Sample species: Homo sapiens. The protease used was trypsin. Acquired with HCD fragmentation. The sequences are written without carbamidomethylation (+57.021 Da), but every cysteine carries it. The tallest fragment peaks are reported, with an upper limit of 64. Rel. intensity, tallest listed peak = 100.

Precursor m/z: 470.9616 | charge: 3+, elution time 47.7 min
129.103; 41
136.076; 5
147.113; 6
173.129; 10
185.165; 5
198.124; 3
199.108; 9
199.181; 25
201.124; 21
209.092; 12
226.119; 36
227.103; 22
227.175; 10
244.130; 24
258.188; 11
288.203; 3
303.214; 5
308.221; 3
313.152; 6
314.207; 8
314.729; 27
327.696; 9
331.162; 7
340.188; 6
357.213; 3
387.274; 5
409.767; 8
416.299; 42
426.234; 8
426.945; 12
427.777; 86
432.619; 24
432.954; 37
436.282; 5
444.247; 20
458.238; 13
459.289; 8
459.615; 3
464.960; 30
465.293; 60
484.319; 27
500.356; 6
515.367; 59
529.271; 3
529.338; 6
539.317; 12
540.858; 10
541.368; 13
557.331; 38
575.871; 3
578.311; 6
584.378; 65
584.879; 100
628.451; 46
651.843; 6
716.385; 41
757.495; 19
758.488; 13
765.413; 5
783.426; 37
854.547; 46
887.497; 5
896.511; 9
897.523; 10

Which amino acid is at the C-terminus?
Lysine (K)

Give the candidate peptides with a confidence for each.
DKSILPELVLRK (confidence 99%)

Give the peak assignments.
147.113 y(1)
303.214 y(2)
416.299 y(3)
515.367 y(4)
258.188 y(4)^2
628.451 y(5)
314.729 y(5)^2
757.495 y(6)
854.547 y(7)
427.777 y(7)^2
484.319 y(8)^2
540.858 y(9)^2
584.378 y(10)^2
432.619 y(11)^3
244.130 b(2)
331.162 b(3)
444.247 b(4)
557.331 b(5)
327.696 b(6)^2
783.426 b(7)
896.511 b(8)
129.103 y(1)-H2O
226.119 b(2)-H2O
227.103 b(2)-NH3
313.152 b(3)-H2O
426.234 b(4)-H2O
539.317 b(5)-H2O
765.413 b(7)-H2O
529.338 a(5)
464.960 parent-H2O^3
173.129 SI-CO internal
199.181 IL-CO internal
201.124 SI internal
227.175 IL internal
314.207 SIL internal
340.188 LPE internal
432.954 y(11)^3 M+1